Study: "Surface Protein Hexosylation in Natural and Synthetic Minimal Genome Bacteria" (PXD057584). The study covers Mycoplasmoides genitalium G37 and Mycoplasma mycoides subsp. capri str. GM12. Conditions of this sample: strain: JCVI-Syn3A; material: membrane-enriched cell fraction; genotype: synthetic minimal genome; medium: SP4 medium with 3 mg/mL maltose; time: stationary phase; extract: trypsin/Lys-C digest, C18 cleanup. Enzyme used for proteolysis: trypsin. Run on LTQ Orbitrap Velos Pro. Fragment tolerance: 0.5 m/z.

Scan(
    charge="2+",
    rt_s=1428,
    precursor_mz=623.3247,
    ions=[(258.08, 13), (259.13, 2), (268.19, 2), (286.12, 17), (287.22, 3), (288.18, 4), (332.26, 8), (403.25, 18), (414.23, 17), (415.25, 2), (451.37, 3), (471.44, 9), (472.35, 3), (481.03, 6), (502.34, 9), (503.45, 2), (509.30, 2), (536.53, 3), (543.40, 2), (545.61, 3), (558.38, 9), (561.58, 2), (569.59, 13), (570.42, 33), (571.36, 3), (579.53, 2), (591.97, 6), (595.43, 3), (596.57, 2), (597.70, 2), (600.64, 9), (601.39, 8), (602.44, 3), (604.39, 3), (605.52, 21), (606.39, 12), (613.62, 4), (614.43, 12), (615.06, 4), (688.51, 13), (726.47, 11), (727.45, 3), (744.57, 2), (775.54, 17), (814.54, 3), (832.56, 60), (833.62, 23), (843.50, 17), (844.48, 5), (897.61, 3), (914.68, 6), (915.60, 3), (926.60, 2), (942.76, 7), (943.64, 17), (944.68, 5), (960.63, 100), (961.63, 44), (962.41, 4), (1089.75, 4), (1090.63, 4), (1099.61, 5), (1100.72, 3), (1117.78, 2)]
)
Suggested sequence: [+57.0215]-VEQGSSVVAGQK
Assignment confidence: 70%
Other possibilities: VE[+57.0215]QGSSVVAGQK 10%
Positional isomers that this scan does not fully resolve.
Measured neutral mass: 1244.635 Da
Peak annotations under the best match: [(332.26, "y3"), (403.25, "y4"), (502.34, "y5"), (601.39, "y6"), (688.51, "y7"), (775.54, "y8"), (832.56, "y9"), (960.63, "y10"), (1089.75, "y11"), (286.12, "b2"), (414.23, "b3"), (471.44, "b4"), (558.38, "b5"), (843.50, "b8"), (1099.61, "b11"), (814.54, "y9-H2O"), (268.19, "b2-H2O"), (726.47, "b7-H2O"), (897.61, "b9-NH3"), (258.08, "a2 or y2-NH3"), (943.64, "y10-NH3 or a10"), (614.43, "precursor-H2O++"), (415.25, "b3 13C"), (472.35, "b4 13C"), (503.45, "y5 13C"), (602.44, "y6 13C"), (833.62, "y9 13C"), (844.48, "b8 13C"), (961.63, "y10 13C"), (1100.72, "b11 13C")]